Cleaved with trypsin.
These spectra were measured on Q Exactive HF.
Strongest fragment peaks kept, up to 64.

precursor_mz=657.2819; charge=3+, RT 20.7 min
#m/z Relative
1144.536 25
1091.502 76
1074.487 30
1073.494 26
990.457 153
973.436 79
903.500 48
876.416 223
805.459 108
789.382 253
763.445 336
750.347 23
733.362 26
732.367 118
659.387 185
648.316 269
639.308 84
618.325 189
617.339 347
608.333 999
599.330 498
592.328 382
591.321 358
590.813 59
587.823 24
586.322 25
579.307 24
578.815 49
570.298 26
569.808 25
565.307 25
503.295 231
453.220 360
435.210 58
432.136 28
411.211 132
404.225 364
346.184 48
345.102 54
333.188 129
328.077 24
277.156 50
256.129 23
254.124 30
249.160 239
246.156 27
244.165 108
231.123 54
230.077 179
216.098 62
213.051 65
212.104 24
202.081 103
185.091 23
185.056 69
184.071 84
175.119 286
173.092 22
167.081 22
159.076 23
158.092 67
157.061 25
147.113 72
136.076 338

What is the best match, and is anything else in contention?
  NDDSSSTTATNSGNDVASAR (confident, 99%)

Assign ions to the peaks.
  158.092 y1-NH3
  175.119 y1
  202.081 a2
  213.051 b2-NH3
  230.077 b2
  246.156 y2
  328.077 b3-NH3
  333.188 y3
  345.102 b3
  404.225 y4
  432.136 b4
  503.295 y5
  618.325 y6
  732.367 y7
  789.382 y8
  876.416 y9
  973.436 y10-NH3
  990.457 y10
  1073.494 y11-H2O
  1074.487 y11-NH3
  1091.502 y11
  1144.536 y12-H2O

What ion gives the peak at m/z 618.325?
The m/z 618.325 peak is y6, meaning the last 6 residues (DVASAR), charge 1+.

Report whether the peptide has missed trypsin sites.
No, none.

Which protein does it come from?
GTPase-activating protein BEM2/IPL2 (BEM2, P39960), residues 286 to 305.

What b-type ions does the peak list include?
b2, b3 and b4.